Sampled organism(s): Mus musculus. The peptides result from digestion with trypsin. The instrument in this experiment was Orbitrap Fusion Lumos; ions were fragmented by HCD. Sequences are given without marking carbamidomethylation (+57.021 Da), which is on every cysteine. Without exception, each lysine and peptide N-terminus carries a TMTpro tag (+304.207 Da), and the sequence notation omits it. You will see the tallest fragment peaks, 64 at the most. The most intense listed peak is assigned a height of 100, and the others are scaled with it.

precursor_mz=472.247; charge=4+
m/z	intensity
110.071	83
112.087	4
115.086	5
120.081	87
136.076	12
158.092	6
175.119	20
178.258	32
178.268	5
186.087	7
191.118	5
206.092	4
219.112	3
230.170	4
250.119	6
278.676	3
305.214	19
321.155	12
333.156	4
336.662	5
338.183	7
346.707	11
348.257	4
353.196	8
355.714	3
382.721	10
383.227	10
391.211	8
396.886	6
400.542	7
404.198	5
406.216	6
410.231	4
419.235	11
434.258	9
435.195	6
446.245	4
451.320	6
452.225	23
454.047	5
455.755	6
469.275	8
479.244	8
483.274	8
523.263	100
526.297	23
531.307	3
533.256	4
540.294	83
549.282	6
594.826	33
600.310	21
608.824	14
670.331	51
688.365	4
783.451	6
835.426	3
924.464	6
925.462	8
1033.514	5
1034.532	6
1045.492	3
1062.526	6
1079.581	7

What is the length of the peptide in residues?
It has 12 residues.

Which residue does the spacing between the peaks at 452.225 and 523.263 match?
A difference of 71.038 is observed; it matches alanine (A), residue mass 71.037.

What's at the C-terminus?
R = arginine.

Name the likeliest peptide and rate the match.
EDRFLNHFANYR
Reliability: very high, 99%

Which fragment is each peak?
175.119 is y1; 338.183 is y2; 452.225 is y3; 523.263 is y4; 670.331 is y5; 404.198 is y6^2; 434.258 is b1; 549.282 is b2; 353.196 is b3^2; 483.274 is b5^2; 1079.581 is b6; 540.294 is b6^2; 608.824 is b7^2; 406.216 is b7^3; 158.092 is y1-NH3; 321.155 is y2-NH3; 435.195 is y3-NH3; 688.365 is b3-NH3; 835.426 is b4-NH3; 600.310 is b7-NH3^2; 186.087 is int AN; 191.118 is int FA-CO; 219.112 is int FA; 333.156 is int FAN; 531.307 is int RFLN; 110.071 is imm(H); 112.087 is imm(R-NH3); 120.081 is imm(F); 136.076 is imm(Y); 305.214 is tag ion

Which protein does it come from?
NADH dehydrogenase [ubiquinone] 1 alpha subcomplex subunit 9, mitochondrial (Ndufa9, Q9DC69), residues 210 to 221.

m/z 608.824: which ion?
For m/z 608.824, the assignment is b7^2: the first 7 residues (EDRFLNH), charge 2+.

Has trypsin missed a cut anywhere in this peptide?
Cleavage did not occur after R3; the total is 1.